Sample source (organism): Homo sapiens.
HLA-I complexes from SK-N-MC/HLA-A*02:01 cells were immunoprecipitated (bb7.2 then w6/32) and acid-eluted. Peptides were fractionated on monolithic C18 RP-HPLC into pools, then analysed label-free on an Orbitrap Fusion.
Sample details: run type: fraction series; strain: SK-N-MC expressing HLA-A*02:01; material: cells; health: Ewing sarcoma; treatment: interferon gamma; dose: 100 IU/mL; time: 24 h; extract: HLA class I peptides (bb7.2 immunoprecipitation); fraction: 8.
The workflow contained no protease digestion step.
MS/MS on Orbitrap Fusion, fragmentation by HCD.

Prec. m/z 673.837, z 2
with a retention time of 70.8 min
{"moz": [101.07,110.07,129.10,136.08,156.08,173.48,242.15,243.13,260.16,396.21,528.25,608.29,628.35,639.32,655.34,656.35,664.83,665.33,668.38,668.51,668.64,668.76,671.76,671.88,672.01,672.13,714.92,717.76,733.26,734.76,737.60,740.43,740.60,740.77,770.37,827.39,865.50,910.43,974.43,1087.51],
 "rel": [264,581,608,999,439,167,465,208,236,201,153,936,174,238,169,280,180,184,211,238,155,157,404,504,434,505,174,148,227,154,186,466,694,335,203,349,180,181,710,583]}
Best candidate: KLSYYDGM[+15.9949]IQL
Est. probability: 0.99
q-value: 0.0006
Source protein: Cation-independent mannose-6-phosphate receptor (IGF2R, P11717)
Taxon: Homo sapiens
Measured neutral mass: 1345.659 Da
Stretches of unproven order: K1-Y5
Peak labels:
immonium Q: 101.07
immonium Y: 136.08
y2-H2O: 242.15
y2-NH3: 243.13
y2: 260.16
b10 2+: 608.29
b5: 655.34
prec-H2O 2+: 664.83
prec-NH3 2+: 665.33
b6: 770.37
b7: 827.39
b8-CH4SO: 910.43
b8: 974.43
b9: 1087.51